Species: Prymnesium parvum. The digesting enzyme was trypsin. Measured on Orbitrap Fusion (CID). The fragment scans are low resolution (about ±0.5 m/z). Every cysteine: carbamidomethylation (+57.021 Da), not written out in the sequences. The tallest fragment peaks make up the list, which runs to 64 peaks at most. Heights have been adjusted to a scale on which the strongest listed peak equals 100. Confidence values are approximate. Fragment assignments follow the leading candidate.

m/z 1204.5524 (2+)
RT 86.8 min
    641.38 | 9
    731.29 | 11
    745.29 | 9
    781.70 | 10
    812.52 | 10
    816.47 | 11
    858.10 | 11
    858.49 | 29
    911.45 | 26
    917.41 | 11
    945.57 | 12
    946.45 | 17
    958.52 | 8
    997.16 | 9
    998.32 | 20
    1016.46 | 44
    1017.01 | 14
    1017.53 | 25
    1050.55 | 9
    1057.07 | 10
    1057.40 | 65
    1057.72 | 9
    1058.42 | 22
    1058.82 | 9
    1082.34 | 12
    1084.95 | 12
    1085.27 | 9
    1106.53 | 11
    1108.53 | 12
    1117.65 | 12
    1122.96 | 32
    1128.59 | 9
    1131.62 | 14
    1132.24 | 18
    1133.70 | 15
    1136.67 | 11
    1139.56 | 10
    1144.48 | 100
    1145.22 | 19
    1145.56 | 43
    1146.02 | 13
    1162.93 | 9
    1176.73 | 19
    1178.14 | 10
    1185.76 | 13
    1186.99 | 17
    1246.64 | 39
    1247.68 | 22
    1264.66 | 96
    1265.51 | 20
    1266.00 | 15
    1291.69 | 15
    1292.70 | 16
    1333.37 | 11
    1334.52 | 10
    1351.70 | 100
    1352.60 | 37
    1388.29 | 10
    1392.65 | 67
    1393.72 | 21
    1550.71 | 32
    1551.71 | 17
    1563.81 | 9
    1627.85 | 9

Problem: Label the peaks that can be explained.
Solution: 731.29 (y6); 1057.40 (y9); 1144.48 (y10); 1291.69 (y11); 1392.65 (y12); 1550.71 (y14); 858.49 (b8); 1016.46 (b10); 1117.65 (b11); 1264.66 (b12); 1351.70 (b13); 1246.64 (b12-18); 917.41 (a9); 1247.68 (b12-18 13C); 1265.51 (b12 13C); 1352.60 (b13 13C); 1393.72 (y12 13C); 1551.71 (y14 13C)

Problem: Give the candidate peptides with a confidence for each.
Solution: SLEDGKEVSATFSPNDNELEVQ, 99%

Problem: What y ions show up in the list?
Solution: y6, y9, y10, y11, y12 and y14.

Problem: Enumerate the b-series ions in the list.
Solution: b8, b10, b11, b12 and b13.

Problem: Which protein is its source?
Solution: Uncharacterized protein (AB1Y20_008974, A0AB34K2I1), residues 185 to 206.